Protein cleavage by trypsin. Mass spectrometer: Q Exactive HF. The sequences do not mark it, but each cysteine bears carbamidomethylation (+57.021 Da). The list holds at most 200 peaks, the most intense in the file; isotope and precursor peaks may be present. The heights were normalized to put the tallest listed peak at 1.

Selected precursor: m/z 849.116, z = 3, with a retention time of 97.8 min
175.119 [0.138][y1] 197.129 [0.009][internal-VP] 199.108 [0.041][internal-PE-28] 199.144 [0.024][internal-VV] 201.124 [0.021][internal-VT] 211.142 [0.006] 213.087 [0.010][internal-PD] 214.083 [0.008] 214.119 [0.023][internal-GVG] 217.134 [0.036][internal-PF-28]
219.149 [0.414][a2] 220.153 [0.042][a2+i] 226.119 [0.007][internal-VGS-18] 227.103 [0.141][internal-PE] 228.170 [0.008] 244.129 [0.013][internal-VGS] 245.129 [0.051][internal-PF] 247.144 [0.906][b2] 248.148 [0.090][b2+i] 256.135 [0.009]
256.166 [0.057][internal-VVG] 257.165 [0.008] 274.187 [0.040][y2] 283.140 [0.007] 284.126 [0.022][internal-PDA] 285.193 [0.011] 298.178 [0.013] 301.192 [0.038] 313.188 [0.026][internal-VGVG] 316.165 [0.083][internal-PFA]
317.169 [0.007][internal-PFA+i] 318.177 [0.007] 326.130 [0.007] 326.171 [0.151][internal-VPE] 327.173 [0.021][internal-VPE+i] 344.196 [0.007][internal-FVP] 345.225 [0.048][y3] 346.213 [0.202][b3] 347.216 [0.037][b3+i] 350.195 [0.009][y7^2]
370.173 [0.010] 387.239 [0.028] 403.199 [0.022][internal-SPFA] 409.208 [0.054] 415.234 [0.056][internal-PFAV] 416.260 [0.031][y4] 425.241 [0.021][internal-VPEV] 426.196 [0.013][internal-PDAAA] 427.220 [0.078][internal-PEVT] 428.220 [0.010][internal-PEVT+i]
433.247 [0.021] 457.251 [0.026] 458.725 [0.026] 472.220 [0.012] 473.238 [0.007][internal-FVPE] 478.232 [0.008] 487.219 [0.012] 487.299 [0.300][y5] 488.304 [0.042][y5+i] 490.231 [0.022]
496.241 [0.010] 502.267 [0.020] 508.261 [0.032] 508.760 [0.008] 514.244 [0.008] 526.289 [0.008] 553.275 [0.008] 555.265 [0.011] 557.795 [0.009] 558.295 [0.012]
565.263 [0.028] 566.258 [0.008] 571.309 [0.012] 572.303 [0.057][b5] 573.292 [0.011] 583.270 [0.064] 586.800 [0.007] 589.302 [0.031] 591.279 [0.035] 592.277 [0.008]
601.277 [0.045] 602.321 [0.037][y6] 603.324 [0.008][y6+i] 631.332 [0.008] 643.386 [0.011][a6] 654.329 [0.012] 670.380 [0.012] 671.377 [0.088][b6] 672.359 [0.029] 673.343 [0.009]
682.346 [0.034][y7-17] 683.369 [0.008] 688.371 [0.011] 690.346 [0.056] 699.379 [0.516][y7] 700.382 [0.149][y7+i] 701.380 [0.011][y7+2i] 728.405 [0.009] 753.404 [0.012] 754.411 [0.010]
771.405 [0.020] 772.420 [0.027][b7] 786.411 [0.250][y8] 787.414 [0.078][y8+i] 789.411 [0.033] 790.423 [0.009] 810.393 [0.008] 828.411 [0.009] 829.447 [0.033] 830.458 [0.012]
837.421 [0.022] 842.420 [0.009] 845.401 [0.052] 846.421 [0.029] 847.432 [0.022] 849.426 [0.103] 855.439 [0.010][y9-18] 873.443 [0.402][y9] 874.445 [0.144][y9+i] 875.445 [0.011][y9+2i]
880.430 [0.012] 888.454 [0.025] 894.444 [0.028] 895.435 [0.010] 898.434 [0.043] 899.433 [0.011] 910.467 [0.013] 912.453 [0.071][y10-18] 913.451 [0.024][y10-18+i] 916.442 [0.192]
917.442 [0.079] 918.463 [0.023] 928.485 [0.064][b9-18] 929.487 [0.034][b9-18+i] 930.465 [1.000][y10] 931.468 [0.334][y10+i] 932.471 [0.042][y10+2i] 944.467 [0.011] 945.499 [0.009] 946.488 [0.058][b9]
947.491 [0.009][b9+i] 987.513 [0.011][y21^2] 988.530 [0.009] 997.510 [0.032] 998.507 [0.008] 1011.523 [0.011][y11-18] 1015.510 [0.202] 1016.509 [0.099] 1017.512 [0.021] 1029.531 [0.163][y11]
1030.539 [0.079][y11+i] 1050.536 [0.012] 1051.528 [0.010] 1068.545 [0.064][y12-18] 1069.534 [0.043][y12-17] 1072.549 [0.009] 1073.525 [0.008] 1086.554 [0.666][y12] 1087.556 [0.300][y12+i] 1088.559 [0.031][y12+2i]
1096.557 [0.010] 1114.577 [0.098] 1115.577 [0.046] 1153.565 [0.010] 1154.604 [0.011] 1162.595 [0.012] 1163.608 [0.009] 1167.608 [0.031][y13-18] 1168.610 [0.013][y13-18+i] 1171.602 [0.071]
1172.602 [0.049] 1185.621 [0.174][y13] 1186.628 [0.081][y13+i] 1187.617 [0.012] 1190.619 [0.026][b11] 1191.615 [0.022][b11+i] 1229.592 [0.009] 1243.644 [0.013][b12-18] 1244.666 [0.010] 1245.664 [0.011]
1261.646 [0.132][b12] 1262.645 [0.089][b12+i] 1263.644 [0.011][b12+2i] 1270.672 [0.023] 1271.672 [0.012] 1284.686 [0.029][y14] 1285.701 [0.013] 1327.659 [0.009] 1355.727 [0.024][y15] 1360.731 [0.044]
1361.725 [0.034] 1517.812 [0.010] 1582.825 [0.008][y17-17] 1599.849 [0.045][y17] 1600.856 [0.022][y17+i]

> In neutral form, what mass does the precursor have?
(m/z − 1.00728) × 3 = 2544.326 Da.

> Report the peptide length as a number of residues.
It contains 26 residues.

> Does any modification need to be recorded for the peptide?
No modifications to list.

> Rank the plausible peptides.
VFVPEVTSSPFAVVGVGSSPDAAAVR - almost certain, 99%

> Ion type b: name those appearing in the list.
b2, b3, b5, b6, b7, b9, b11 and b12.